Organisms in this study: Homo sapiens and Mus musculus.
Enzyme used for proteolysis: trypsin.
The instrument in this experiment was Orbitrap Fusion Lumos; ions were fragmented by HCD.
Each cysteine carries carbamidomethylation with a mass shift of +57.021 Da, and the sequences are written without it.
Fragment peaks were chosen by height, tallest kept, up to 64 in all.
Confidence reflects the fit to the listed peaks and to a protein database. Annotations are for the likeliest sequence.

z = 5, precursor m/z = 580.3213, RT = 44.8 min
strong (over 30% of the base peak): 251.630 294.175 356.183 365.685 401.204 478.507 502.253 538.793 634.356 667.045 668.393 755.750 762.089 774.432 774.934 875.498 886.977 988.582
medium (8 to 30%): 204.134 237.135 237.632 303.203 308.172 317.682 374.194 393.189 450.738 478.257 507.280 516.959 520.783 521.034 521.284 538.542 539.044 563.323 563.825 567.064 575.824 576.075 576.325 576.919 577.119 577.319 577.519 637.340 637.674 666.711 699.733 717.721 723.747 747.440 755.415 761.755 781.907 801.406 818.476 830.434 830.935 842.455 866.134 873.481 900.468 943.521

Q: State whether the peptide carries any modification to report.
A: No reportable modification.

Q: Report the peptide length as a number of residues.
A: The peptide is 27 residues long.

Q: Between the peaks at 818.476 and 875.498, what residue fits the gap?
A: The difference is 57.022, which corresponds to glycine (G), residue mass 57.021.

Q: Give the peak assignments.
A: y2 (204.134); b2 (237.135); b4 2+ (251.630); y3 (303.203); b5 2+ (308.172); y6 2+ (317.682); b3-H2O (356.183); b6 2+ (365.685); b3 (374.194); b7 2+ (401.204); b8 2+ (450.738); b4 (502.253); b9 2+ (507.280); y11 2+ (563.323); b10 2+ (563.825); prec-NH3 5+ (576.919); prec-NH3 5+ iso1 (577.119); prec-NH3 5+ iso2 (577.319); prec-NH3 5+ iso3 (577.519); y6 (634.356); b17 3+ (637.340); b17 3+ iso1 (637.674); y19 3+ (666.711); y19 3+ iso1 (667.045); y13 2+ (668.393); y20 3+ (699.733); b20 3+ (717.721); y7 (747.440); b21 3+ (755.415); b21 3+ iso1 (755.750); y22 3+ (761.755); y22 3+ iso1 (762.089); y15 2+ (774.432); y15 2+ iso1 (774.934); b14 2+ (781.907); b7 (801.406); y8 (818.476); b15 2+ (830.434); b15 2+ iso1 (830.935); y9 (875.498); b16 2+ (886.977); b8 (900.468); y10 (988.582)

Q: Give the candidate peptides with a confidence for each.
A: HVHQIDAVLLSHPDPLHLGALPYAVGK (99%)

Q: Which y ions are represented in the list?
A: y2, y3, y6, y7, y8, y9, y10, y11, y13, y15, y19, y20 and y22.

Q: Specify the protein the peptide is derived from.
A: Cleavage and polyadenylation specificity factor subunit 2 (CPSF2, Q9P2I0, Homo sapiens), residues 51 to 77.

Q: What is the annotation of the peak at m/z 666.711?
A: m/z 666.711 is due to y19 3+, that is, the last 19 residues (LLSHPDPLHLGALPYAVGK), charge 3+.